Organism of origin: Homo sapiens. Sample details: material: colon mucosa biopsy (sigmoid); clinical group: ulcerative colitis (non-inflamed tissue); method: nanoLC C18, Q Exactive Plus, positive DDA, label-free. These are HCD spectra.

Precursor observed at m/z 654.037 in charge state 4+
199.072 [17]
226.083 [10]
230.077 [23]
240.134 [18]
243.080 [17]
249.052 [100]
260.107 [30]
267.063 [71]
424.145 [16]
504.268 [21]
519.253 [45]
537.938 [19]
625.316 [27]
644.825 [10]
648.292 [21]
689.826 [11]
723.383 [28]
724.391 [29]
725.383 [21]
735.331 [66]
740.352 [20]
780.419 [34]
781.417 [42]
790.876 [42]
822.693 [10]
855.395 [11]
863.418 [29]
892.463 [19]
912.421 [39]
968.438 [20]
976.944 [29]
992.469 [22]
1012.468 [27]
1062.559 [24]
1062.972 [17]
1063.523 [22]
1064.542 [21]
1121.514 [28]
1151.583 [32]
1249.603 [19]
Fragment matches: 519.253 = y4+, 648.292 = y5+, 735.331 = y6+, 863.418 = y7+, 992.469 = y8+, 1121.514 = y9+, 1249.603 = y10+, 625.316 = y10++, 689.826 = y11++, 740.352 = y12++, 790.876 = y13++, 855.395 = y14++, 912.421 = y15++, 976.944 = y16++, 1012.468 = y17++, 1062.972 = y18++, 260.107 = b2+, 822.693 = b21+++, 968.438 = y16-NH3++, 243.080 = b2-NH3+, 230.077 = internal ND
Candidates, best first: {"MQNDTAENETTEKEEKSESRQE": "99%"}
PTMs: none | Protein's organism: Homo sapiens | Precursor neutral mass: 2612.119 Da